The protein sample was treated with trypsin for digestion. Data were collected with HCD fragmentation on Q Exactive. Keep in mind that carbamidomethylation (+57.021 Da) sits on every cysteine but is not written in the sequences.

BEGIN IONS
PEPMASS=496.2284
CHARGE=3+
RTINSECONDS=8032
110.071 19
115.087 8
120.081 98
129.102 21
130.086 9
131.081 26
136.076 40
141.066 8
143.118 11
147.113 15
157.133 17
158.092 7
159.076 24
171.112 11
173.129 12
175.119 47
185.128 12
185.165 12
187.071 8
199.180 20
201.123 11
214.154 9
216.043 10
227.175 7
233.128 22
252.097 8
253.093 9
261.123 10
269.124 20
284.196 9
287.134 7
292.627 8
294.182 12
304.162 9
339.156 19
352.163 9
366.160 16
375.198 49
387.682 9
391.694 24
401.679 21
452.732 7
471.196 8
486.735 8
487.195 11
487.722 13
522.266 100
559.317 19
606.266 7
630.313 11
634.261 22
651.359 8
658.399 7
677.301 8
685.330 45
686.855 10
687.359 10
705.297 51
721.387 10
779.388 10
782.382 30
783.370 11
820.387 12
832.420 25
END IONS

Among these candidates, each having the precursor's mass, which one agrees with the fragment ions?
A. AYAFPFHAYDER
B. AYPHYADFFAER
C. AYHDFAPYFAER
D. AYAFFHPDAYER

Option C: AYHDFAPYFAER.

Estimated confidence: 0.99
Ions assigned:
mz,ion
110.071,imm. H
120.081,imm. F
136.076,imm. Y
158.092,y1-NH3
175.119,y1
233.128,int. PY-CO
253.093,int. HD
261.123,int. PY
287.134,y2-NH3
304.162,y2
375.198,y3
391.694,y6++
401.679,b7++
471.196,int. HDFA
487.195,b4
522.266,y4
606.266,a5
634.261,b5
677.301,a6
685.330,y5
705.297,b6
782.382,y6